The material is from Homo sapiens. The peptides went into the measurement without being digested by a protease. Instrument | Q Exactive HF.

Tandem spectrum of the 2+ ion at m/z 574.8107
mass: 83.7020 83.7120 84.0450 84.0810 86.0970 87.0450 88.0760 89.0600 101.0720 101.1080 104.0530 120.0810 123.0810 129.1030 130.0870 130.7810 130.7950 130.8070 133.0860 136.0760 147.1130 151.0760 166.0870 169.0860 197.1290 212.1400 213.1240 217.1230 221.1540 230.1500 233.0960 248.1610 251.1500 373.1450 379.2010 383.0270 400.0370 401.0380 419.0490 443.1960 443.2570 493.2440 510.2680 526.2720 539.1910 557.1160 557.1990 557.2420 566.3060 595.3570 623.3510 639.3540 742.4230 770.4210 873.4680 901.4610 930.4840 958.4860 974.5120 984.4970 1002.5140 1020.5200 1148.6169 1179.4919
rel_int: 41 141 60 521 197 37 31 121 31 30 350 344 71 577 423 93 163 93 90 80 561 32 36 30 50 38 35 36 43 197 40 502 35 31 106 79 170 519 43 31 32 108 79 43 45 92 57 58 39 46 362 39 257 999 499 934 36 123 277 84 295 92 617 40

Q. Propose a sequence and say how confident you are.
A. [Gln->pyro-Glu]-QIRELFMTK 99%

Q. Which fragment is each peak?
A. 147.1130 y1, 248.1610 y2, 379.2010 y3, 526.2720 y4, 639.3540 y5, 510.2680 b4, 623.3510 b5, 770.4210 b6, 901.4610 b7, 1002.5140 b8, 129.1030 y1-H2O, 130.0870 y1-NH3, 230.1500 y2-H2O, 493.2440 b4-NH3, 984.4970 b8-H2O, 84.0450 a1, 197.1290 a2, 595.3570 a5, 742.4230 a6, 873.4680 a7, 974.5120 a8, 1148.6169 precursor, 233.0960 MT internal, 84.0810 immonium K-NH3, 86.0970 immonium L/I, 101.0720 immonium Q, 101.1080 immonium K, 104.0530 immonium M, 120.0810 immonium F

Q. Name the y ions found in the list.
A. y1, y2, y3, y4 and y5.

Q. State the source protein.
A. Lysosomal-trafficking regulator (LYST, Q99698), residues 1721 to 1729.